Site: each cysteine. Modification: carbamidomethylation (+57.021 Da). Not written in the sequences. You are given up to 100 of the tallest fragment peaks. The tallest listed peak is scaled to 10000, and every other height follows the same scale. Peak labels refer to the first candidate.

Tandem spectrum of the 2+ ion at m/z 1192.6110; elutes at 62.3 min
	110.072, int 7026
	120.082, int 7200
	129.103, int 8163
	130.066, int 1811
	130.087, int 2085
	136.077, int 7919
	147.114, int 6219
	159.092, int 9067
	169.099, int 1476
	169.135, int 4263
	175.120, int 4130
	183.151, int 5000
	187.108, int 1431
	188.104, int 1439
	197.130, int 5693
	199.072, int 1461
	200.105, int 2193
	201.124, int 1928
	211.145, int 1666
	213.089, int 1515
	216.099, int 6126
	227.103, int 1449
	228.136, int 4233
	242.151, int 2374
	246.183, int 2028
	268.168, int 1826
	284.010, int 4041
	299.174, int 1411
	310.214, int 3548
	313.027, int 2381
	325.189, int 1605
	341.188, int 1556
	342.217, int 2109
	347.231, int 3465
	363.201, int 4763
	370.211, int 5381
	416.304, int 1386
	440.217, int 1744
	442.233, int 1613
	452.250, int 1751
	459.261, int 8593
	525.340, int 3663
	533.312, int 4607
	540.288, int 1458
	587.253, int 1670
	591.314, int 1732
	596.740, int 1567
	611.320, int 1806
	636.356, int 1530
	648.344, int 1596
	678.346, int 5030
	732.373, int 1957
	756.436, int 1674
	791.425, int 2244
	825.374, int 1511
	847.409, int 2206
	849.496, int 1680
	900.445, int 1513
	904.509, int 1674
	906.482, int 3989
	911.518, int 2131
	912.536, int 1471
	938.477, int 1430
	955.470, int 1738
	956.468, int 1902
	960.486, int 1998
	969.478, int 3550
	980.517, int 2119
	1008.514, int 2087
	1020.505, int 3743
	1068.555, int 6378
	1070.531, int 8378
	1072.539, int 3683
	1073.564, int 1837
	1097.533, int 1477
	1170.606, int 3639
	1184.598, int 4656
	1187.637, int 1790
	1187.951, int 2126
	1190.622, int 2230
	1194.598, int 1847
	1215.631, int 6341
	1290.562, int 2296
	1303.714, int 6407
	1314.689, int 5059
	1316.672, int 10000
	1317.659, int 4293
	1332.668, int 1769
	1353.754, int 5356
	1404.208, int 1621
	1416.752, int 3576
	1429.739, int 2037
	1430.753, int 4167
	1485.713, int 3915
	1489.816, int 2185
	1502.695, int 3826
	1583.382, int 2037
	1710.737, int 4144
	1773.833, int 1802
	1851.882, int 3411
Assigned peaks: {"1316.672": "y(11)", "159.092": "Imm-W", "1070.531": "y(9)", "129.103": "y(1)-H2O", "120.082": "Imm-F", "110.072": "Imm-H", "1068.555": "b(11)", "1215.631": "b(12)", "147.114": "y(1)", "370.211": "b(5)", "1314.689": "b(13)", "533.312": "y(4)", "228.136": "int AVG", "969.478": "y(8)", "347.231": "y(3)", "1851.882": "b(18)", "242.151": "b(3)", "342.217": "a(5)", "130.087": "y(1)-NH3", "1429.739": "y(12)", "246.183": "y(2)", "956.468": "b(10) M+1", "1187.637": "a(12)", "955.470": "b(10)", "648.344": "y(5)", "299.174": "b(4)"}
Proposed peptide: AAVGAVDFSHLFVTSSFDWTVK - very strong
Mods: none
Molecular formula: C112H162N26O32
Calculated mass: 2383.1848 Da
Backbone bonds with an ion: 13 of 21
Source protein: Cytoplasmic dynein 1 intermediate chain 2 (DYNC1I2, Q13409)
Protein's organism: Homo sapiens
Precursor neutral mass: 2383.207 Da
Order not fixed by the main ion series: A1-V3, V6-H10, S15-F17

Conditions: The origin of the sample is Homo sapiens. Fragmentation technique: HCD.